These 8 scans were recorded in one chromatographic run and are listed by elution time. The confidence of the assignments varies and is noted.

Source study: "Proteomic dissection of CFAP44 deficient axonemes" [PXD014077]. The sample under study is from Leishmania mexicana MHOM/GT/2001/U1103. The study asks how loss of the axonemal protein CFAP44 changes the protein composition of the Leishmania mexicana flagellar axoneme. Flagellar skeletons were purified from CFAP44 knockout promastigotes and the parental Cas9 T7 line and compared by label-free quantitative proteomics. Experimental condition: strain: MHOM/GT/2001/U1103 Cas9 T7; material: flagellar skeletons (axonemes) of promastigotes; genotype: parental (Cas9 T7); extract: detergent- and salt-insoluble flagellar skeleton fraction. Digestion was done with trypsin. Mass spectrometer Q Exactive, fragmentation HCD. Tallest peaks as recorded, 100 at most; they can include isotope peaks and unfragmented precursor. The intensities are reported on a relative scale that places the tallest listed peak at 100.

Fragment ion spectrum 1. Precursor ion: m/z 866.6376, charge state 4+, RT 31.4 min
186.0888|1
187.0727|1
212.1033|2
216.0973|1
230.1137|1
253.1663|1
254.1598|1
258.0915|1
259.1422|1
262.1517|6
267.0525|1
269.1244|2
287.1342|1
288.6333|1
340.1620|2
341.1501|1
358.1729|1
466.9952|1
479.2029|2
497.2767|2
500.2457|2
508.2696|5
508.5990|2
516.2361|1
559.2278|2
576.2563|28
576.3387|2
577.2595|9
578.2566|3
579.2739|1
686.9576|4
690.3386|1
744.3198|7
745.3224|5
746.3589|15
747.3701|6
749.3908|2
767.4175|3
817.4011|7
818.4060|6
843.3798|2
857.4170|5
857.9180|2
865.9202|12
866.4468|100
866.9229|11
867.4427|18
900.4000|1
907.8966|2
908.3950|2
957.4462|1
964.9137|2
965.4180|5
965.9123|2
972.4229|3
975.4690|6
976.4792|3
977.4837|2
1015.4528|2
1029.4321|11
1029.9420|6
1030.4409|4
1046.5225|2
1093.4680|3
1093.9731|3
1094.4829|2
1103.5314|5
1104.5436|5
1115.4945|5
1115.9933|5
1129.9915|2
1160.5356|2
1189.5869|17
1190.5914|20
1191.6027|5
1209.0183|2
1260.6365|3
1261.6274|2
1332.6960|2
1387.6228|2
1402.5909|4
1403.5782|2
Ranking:
* LRDDEDVEGEEDGRGAANEAGATGAGTAGIPC[Carbamidomethyl]SGR via the M+3 peak: highly likely
Cleavages seen: 15 of 34 | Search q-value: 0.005
Peak annotations: [(186.09, "int(AN)"), (187.07, "int(EG)"), (212.10, "int(GAT-H2O)"), (230.11, "int(GAT)"), (253.17, "b2-NH3"), (258.09, "int(PC[Carbamidomethyl])"), (287.13, "int(GATG)"), (288.63, "y5²⁺"), (479.20, "y4"), (500.25, "b4"), (559.23, "y5-NH3"), (576.26, "y5"), (577.26, "y5 13C"), (744.32, "b6"), (745.32, "b6 13C"), (746.36, "y7"), (817.40, "y8"), (818.41, "y8 13C"), (843.38, "b7"), (907.90, "b17²⁺"), (908.40, "b17²⁺ 13C"), (957.45, "y10-H2O"), (964.91, "b18²⁺"), (965.42, "b18²⁺ 13C"), (965.91, "b18²⁺ 13C2"), (972.42, "b8"), (975.47, "y10"), (976.48, "y10 13C"), (977.48, "y10 13C2"), (1029.43, "b9"), (1030.44, "b9 13C"), (1046.52, "y11"), (1093.47, "b21²⁺"), (1093.97, "b21²⁺ 13C"), (1094.48, "b21²⁺ 13C2"), (1103.53, "y12"), (1104.54, "y12 13C")]

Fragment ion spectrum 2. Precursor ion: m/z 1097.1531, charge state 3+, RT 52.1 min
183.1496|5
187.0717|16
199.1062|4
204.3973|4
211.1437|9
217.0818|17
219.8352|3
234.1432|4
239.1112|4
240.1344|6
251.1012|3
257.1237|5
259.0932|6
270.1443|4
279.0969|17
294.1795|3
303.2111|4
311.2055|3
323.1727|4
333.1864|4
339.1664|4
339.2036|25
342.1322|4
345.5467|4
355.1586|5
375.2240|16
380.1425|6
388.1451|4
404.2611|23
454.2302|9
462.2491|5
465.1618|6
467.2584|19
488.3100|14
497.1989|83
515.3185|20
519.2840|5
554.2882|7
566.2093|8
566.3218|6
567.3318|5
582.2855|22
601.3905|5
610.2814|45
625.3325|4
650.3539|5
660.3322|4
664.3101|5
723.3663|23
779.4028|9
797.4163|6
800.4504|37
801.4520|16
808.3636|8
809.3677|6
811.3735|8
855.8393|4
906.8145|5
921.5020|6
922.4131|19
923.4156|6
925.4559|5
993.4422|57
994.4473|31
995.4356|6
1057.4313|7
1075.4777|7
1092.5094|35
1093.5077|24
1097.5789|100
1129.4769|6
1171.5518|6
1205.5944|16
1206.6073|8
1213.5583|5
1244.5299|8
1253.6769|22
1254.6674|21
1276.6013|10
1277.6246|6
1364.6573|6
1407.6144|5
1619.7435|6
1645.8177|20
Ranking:
* DAYDTPLQQVTEEDGDM[Oxidation]SALVANC[Carbamidomethyl]EDTKR via the M+2 peak: highly likely
Cleavages seen: 11 of 28 | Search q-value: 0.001
Peak annotations: [(187.07, "b2"), (303.21, "y2"), (339.20, "int(PLQ)"), (380.14, "int(YDT)"), (404.26, "y3"), (465.16, "b4"), (467.26, "int(PLQQ)"), (519.28, "y4"), (566.21, "b5"), (808.36, "y6"), (809.37, "y6 13C"), (922.41, "y7"), (923.42, "y7 13C"), (993.44, "y8"), (994.45, "y8 13C"), (1075.48, "y9-NH3"), (1092.51, "y9"), (1093.51, "y9 13C"), (1205.59, "y10"), (1206.61, "y10 13C")]

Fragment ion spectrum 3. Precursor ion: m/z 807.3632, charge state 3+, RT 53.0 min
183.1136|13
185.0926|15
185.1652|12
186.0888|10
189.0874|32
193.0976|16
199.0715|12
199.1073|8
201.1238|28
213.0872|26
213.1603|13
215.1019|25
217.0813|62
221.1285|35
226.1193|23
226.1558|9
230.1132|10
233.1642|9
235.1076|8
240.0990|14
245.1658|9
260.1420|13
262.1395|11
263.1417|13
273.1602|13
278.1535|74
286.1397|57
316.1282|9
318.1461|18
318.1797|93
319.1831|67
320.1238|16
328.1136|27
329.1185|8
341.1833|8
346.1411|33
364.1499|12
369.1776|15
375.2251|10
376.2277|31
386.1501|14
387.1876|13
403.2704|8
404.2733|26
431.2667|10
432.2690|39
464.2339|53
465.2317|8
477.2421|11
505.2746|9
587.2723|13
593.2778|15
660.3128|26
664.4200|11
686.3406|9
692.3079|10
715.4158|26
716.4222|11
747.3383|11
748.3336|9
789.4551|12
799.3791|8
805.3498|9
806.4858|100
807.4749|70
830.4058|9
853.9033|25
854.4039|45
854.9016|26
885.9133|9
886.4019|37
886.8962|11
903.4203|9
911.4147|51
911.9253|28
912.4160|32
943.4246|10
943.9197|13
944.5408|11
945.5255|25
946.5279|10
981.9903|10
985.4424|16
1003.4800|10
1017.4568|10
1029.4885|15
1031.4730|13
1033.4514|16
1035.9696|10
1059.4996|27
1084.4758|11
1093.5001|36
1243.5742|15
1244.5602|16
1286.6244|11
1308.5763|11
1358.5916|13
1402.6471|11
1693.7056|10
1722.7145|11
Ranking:
* AVDTFDGFTDRTPM[Oxidation]QQEWMK via the M+1 peak: highly likely
Cleavages seen: 8 of 19 | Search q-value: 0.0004
Peak annotations: [(260.14, "y2-H2O"), (278.15, "y2"), (286.14, "b3"), (369.18, "b4-H2O"), (387.19, "b4"), (464.23, "y3"), (593.28, "y4"), (853.90, "y14-CH4SO²⁺"), (854.40, "y14-CH4SO²⁺ 13C"), (854.90, "y14-CH4SO²⁺ 13C2"), (885.91, "y14²⁺"), (911.41, "y15-CH4SO²⁺"), (943.42, "y15²⁺"), (943.92, "y15²⁺ 13C"), (1029.49, "y8-CH4SO"), (1093.50, "y8"), (1308.58, "b12-H2O")]

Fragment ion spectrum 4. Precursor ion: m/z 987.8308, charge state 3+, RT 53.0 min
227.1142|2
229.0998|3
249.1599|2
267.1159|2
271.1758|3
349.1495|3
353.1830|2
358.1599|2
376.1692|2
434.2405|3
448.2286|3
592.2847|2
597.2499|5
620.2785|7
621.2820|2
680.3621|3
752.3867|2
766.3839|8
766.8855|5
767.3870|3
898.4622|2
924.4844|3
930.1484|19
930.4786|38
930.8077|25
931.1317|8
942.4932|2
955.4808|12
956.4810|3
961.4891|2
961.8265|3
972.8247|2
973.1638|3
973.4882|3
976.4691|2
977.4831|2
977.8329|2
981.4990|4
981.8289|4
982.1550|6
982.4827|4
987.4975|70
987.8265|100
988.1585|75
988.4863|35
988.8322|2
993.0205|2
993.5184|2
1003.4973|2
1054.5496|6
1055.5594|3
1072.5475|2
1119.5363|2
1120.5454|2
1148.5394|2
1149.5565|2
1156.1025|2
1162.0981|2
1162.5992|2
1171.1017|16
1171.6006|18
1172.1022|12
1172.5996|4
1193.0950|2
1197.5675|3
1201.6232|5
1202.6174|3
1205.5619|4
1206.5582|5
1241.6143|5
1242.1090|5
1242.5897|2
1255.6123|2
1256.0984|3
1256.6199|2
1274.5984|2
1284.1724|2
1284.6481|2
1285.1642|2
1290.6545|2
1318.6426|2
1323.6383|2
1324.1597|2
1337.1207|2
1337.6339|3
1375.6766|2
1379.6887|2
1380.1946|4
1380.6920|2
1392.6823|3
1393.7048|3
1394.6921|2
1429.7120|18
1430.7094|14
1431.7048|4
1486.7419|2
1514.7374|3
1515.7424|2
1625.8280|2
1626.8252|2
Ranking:
* GDGFSRPTSATAGLGRPMFVGSSSSVYLR via the M+1 peak: almost certain
Cleavages seen: 16 of 28 | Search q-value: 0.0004
Peak annotations: [(229.10, "int(PM)"), (271.18, "y2-NH3"), (376.17, "int(PMF)"), (434.24, "y3-NH3"), (448.23, "int(GFSR)"), (592.28, "a6"), (620.28, "b6"), (621.28, "b6 13C"), (766.38, "b16²⁺"), (766.89, "b16²⁺ 13C"), (767.39, "b16²⁺ 13C2"), (898.46, "y8"), (930.15, "y27³⁺"), (930.48, "y27³⁺ 13C"), (930.81, "y27³⁺ 13C2"), (942.49, "y18²⁺"), (955.48, "y9"), (956.48, "y9 13C"), (981.50, "p-H2O³⁺"), (981.83, "p-H2O³⁺ 13C"), (982.16, "p-H2O³⁺ 13C2"), (982.48, "p-H2O³⁺ 13C3"), (987.50, "p³⁺"), (987.83, "p³⁺ 13C"), (988.16, "p³⁺ 13C2"), (988.49, "p³⁺ 13C3"), (993.02, "y19²⁺"), (993.52, "y19²⁺ 13C"), (1003.50, "b20²⁺"), (1054.55, "y10"), (1055.56, "y10 13C"), (1120.55, "a12"), (1148.54, "b12"), (1162.10, "y23-H2O²⁺"), (1162.60, "y23-H2O²⁺ 13C"), (1171.10, "y23²⁺"), (1171.60, "y23²⁺ 13C"), (1172.10, "y23²⁺ 13C2"), (1172.60, "y23²⁺ 13C3"), (1197.57, "b25-NH3²⁺"), (1201.62, "y11"), (1202.62, "y11 13C"), (1205.56, "b13"), (1206.56, "b13 13C"), (1255.61, "b26²⁺"), (1284.17, "y25-NH3²⁺"), (1318.64, "b14"), (1337.12, "b27²⁺"), (1337.63, "b27²⁺ 13C"), (1375.68, "b15"), (1393.70, "b28²⁺"), (1429.71, "y13"), (1430.71, "y13 13C"), (1431.70, "y13 13C2"), (1514.74, "b16-NH3"), (1515.74, "b16-NH3 13C"), (1625.83, "y15-NH3"), (1626.83, "y15-NH3 13C")]

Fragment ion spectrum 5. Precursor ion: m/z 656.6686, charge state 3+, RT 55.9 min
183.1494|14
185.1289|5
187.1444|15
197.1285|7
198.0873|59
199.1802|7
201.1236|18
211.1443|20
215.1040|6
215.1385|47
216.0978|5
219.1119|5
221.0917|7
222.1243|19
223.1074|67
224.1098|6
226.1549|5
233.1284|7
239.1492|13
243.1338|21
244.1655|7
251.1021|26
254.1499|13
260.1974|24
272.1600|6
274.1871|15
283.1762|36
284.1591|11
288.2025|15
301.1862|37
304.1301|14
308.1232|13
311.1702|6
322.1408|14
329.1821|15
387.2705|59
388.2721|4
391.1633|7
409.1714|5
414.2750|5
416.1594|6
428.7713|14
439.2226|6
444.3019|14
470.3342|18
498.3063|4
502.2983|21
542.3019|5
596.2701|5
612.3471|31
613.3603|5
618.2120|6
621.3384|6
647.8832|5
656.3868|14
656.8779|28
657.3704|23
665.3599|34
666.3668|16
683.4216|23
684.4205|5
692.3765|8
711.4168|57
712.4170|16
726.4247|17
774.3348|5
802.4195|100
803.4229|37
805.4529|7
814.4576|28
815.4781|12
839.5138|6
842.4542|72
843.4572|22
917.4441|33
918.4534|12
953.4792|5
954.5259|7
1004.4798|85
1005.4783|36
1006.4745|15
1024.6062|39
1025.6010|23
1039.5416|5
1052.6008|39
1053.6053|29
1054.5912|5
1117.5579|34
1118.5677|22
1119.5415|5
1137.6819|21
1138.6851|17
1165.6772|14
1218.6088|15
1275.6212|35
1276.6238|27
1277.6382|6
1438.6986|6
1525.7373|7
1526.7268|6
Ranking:
* GTGIISYGTLSDHYDVLR via the M+1 peak: almost certain
Cleavages seen: 14 of 17 | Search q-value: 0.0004
Peak annotations: [(198.09, "b3-H2O"), (216.10, "b3"), (254.15, "int(TGI-H2O)"), (272.16, "int(TGI)"), (288.20, "y2"), (301.19, "a4"), (304.13, "int(YGT-H2O)"), (308.12, "int(SYG)"), (311.17, "b4-H2O"), (322.14, "int(YGT)"), (329.18, "b4"), (387.27, "y3"), (388.27, "y3 13C"), (409.17, "int(SYGT)"), (416.16, "int(DHY)"), (502.30, "y4"), (665.36, "y5"), (666.37, "y5 13C"), (802.42, "y6"), (803.42, "y6 13C"), (917.44, "y7"), (918.45, "y7 13C"), (1004.48, "y8"), (1005.48, "y8 13C"), (1006.47, "y8 13C2"), (1117.56, "y9"), (1118.57, "y9 13C"), (1218.61, "y10"), (1275.62, "y11"), (1276.62, "y11 13C"), (1277.64, "y11 13C2"), (1438.70, "y12"), (1525.74, "y13")]

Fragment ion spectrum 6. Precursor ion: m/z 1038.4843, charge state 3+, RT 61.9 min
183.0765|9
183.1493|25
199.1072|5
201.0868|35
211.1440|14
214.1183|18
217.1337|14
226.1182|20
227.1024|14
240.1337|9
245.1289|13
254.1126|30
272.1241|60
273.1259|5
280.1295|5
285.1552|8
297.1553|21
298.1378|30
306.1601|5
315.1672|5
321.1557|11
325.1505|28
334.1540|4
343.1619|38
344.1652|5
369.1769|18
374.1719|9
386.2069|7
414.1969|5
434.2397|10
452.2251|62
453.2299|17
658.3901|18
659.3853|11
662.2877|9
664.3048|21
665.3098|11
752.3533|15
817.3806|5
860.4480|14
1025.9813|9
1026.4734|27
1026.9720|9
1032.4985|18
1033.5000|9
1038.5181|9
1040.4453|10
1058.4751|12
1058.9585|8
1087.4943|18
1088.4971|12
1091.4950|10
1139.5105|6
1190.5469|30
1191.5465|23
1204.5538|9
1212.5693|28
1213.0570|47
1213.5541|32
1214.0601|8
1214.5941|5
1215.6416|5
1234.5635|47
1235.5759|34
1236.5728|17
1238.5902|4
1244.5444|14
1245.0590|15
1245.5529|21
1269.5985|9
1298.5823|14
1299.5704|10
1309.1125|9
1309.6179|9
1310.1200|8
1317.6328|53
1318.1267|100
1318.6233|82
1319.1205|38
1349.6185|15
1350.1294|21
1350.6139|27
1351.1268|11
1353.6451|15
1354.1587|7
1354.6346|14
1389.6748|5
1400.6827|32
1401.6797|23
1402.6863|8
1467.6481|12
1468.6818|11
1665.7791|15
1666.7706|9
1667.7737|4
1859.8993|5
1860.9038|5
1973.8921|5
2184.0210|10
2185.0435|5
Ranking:
* EAAAAPLPFEGTTTNRADFPGWM[Oxidation]PDYNR via the M+2 peak: highly likely
Cleavages seen: 8 of 27 | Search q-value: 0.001
Peak annotations: [(183.08, "b2-H2O"), (201.09, "b2"), (214.12, "int(AAA)"), (240.13, "int(AAP)"), (254.11, "b3-H2O"), (272.12, "b3"), (273.13, "b3 13C"), (285.16, "int(AAAA)"), (315.17, "a4"), (325.15, "b4-H2O"), (343.16, "b4"), (344.17, "b4 13C"), (374.17, "int(PFE)"), (414.20, "b5"), (452.23, "y3"), (453.23, "y3 13C"), (664.30, "y5"), (665.31, "y5 13C"), (1087.49, "y9-CH4SO"), (1088.50, "y9-CH4SO 13C"), (1234.56, "y10-CH4SO"), (1235.58, "y10-CH4SO 13C"), (1236.57, "y10-CH4SO 13C2"), (1238.59, "b13-H2O"), (1244.54, "y21²⁺"), (1298.58, "y10"), (1349.62, "y23²⁺"), (1350.13, "y23²⁺ 13C")]

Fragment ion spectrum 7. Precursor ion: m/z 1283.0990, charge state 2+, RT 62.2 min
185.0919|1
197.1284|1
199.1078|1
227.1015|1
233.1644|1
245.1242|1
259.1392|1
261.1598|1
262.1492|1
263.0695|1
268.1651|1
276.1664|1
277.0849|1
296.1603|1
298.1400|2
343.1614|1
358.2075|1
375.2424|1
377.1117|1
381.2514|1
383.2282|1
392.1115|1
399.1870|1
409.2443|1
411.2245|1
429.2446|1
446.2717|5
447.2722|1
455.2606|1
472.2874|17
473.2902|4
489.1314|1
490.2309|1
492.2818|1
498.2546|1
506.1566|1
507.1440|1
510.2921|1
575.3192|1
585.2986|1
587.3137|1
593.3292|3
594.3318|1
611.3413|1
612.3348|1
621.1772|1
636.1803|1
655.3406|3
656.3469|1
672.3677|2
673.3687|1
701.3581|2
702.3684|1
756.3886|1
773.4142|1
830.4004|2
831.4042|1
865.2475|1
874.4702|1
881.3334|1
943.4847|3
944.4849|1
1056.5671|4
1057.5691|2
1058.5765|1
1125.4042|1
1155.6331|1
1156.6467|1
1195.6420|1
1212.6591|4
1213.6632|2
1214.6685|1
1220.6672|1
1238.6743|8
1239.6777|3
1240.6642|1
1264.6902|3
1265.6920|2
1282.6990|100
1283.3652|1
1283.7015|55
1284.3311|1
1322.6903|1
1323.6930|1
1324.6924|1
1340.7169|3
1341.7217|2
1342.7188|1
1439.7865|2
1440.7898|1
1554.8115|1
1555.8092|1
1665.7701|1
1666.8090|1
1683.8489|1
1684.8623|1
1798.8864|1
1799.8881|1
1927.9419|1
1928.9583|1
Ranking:
* FLNDM[Oxidation]EDEDVQGVLLENDPVTR via the M+1 peak: almost certain
Cleavages seen: 16 of 21 | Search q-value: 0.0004
Peak annotations: [(197.13, "int(PV)"), (233.16, "a2"), (259.14, "y2-NH3"), (261.16, "b2"), (263.07, "int(DM[Oxidation])"), (276.17, "y2"), (277.08, "int(M[Oxidation]E)"), (343.16, "int(LND)"), (358.21, "y3-NH3"), (377.11, "int(NDM[Oxidation])"), (392.11, "int(DM[Oxidation]E)"), (455.26, "y4-NH3"), (472.29, "y4"), (473.29, "y4 13C"), (490.23, "b4"), (506.16, "int(NDM[Oxidation]E)"), (587.31, "y5"), (701.36, "y6"), (830.40, "y7"), (831.40, "y7 13C"), (881.33, "b7"), (943.48, "y8"), (944.48, "y8 13C"), (1056.57, "y9"), (1057.57, "y9 13C"), (1058.58, "y9 13C2"), (1125.40, "b9"), (1155.63, "y10"), (1195.64, "y11-NH3"), (1212.66, "y11"), (1213.66, "y11 13C"), (1214.67, "y11 13C2"), (1323.69, "y12-NH3"), (1324.69, "y12-NH3 13C"), (1340.72, "y12"), (1341.72, "y12 13C"), (1342.72, "y12 13C2"), (1439.79, "y13"), (1440.79, "y13 13C"), (1554.81, "y14"), (1555.81, "y14 13C"), (1683.85, "y15"), (1684.86, "y15 13C"), (1798.89, "y16"), (1799.89, "y16 13C")]

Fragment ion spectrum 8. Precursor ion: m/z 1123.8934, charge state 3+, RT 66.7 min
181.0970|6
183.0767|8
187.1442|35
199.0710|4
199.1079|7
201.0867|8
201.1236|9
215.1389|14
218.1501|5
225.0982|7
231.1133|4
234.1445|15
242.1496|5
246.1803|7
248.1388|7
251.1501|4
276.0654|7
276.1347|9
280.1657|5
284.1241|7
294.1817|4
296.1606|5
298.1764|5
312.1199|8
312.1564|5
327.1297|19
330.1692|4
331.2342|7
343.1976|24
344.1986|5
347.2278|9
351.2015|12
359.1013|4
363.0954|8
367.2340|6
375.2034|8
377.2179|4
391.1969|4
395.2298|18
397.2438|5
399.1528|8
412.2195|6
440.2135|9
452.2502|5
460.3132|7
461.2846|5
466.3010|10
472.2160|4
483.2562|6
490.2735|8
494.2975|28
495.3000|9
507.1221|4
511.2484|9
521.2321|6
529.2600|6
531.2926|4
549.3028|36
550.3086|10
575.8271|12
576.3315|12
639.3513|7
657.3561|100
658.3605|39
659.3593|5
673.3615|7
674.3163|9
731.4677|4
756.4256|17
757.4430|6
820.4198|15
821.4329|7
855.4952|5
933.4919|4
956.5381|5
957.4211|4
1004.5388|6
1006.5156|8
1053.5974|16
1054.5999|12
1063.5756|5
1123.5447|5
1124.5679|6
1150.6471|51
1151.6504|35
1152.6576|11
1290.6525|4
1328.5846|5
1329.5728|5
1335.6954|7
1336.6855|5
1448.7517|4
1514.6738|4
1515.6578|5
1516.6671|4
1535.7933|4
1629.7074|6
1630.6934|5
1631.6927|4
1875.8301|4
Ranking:
* KFDPADPADPTSTSSFITQAGQVWFPDSARK via the M+2 peak: more likely than not
Peak annotations: [(391.20, "b3"), (461.28, "y4"), (673.36, "y6"), (674.32, "b6"), (820.42, "y7"), (957.42, "b9"), (1006.52, "y8"), (1290.65, "y11")]